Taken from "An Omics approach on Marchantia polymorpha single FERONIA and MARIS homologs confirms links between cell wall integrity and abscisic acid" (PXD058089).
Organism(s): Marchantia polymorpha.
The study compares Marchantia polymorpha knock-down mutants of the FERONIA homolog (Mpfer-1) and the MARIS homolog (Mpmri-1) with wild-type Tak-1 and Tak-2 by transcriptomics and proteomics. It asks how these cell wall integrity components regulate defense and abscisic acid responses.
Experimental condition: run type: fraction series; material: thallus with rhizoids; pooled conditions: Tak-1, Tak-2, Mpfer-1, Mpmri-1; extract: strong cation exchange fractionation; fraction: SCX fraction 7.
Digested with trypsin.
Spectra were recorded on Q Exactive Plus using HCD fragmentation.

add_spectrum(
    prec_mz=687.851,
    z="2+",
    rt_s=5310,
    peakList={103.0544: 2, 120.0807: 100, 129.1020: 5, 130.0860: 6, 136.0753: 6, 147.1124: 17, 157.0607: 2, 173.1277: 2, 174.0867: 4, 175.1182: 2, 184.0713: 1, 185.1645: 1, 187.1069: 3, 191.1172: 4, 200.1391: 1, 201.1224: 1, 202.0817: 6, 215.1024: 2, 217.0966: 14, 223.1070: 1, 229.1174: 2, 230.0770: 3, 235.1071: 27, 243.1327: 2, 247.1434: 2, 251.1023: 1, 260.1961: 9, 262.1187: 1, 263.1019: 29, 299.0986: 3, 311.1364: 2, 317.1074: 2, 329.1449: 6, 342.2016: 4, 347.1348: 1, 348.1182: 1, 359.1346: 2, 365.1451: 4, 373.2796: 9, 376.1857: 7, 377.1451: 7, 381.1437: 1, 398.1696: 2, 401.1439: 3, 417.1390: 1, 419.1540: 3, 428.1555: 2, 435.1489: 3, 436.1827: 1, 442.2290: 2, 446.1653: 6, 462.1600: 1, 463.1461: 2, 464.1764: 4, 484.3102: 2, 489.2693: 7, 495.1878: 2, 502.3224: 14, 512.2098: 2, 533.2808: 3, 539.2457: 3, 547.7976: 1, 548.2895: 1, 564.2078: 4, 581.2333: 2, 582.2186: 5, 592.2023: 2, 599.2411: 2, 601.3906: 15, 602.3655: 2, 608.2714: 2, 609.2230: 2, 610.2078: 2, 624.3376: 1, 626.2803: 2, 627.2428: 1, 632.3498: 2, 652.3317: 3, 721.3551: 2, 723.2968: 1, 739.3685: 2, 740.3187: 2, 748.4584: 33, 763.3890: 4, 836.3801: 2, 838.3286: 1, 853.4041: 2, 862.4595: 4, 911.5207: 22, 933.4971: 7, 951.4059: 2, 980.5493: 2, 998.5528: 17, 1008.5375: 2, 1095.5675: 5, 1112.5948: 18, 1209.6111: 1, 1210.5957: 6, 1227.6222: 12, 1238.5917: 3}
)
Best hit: FDNSYFVELIK, probability 99%
Formula: C66H95N13O19; From protein: L-ascorbate peroxidase (AXG93_4773s1240, A0A176WKK7); Residues: 257-267; Measured neutral mass: 1373.687 Da; Residues the ladder does not order: none
Fragment annotation: {"imm(F)": 120.0807, "y1-H2O": 129.1020, "y1-NH3": 130.0860, "imm(Y)": 136.0753, "y1": 147.1124, "internal NS-CO": 174.0867, "internal NS-H2O": 184.0713, "internal VE-CO": 201.1224, "internal NS": 202.0817, "internal SY-CO": 223.1070, "internal VE": 229.1174, "internal DN": 230.0770, "a2": 235.1071, "internal EL": 243.1327, "internal FV": 247.1434, "internal SY": 251.1023, "y2": 260.1961, "b2": 263.1019, "internal DNS-H2O": 299.0986, "internal YF": 311.1364, "internal DNS": 317.1074, "internal VEL": 342.2016, "internal NSY-H2O": 347.1348, "b3-H2O": 359.1346, "internal NSY": 365.1451, "y3": 373.2796, "internal FVE": 376.1857, "b3": 377.1451, "internal SYF": 398.1696, "a4": 436.1827, "b4-H2O": 446.1653, "b4": 464.1764, "y4-H2O": 484.3102, "internal FVEL": 489.2693, "y4": 502.3224, "internal NSYF": 512.2098, "internal YFVE": 539.2457, "y9-H2O++": 547.7976, "y9-NH3++": 548.2895, "a5": 599.2411, "y5": 601.3906, "b5-H2O": 609.2230, "b5-NH3": 610.2078, "b5": 627.2428, "y6": 748.4584, "y7": 911.5207, "y8-H2O": 980.5493, "y8": 998.5528, "y9-NH3": 1095.5675, "y9": 1112.5948, "y10-H2O": 1209.6111, "y10": 1227.6222}